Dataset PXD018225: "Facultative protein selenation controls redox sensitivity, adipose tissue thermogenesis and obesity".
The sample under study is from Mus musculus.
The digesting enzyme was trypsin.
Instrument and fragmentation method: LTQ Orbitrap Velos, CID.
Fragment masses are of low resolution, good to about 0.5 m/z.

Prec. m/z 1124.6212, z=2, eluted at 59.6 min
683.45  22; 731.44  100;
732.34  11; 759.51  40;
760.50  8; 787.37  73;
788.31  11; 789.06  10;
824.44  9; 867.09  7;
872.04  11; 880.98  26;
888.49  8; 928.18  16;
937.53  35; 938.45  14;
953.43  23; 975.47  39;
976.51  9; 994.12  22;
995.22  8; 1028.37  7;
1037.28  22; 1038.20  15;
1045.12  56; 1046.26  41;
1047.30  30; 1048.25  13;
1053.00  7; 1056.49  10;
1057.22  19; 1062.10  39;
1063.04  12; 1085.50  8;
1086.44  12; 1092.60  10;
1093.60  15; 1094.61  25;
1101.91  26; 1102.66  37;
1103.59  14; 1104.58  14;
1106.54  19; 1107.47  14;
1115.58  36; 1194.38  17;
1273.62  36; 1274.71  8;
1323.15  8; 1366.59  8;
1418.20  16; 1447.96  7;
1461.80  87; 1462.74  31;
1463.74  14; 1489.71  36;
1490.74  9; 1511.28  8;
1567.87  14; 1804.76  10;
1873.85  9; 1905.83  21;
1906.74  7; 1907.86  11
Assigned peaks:
- y7, 759.51
- y8, 888.49
- y9, 975.47
- y10, 1104.58
- y11, 1461.80
- y11^2+, 731.44
- y12^2+, 789.06
- y13, 1804.76
- y14, 1905.83
- y14^2+, 953.43
- b4, 787.37
- b6, 1273.62
- b8, 1489.71
- b10^2+, 824.44
- b11^2+, 880.98
- b12, 1873.85
- b12^2+, 937.53
- b13^2+, 994.12
- y10-H2O, 1086.44
- precursor-H2O^2+, 1115.58
- y7 isotope, 760.50
- b4 isotope, 788.31
- y9 isotope, 976.51
- b6 isotope, 1274.71
- y11 isotope, 1462.74
- b8 isotope, 1490.74
- y14 isotope, 1906.74
Best candidate: (+229.16)-ITC(+125.05)DK(+229.16)ESEGTLLLSR (confidence 99%)
Theoretical neutral mass: 2247.2186 Da | Mass error: +4.1 ppm | Bonds covered: 12 of 14 | From protein: Tudor and KH domain-containing protein (Tdrkh, Q80VL1) | Protein's organism: Mus musculus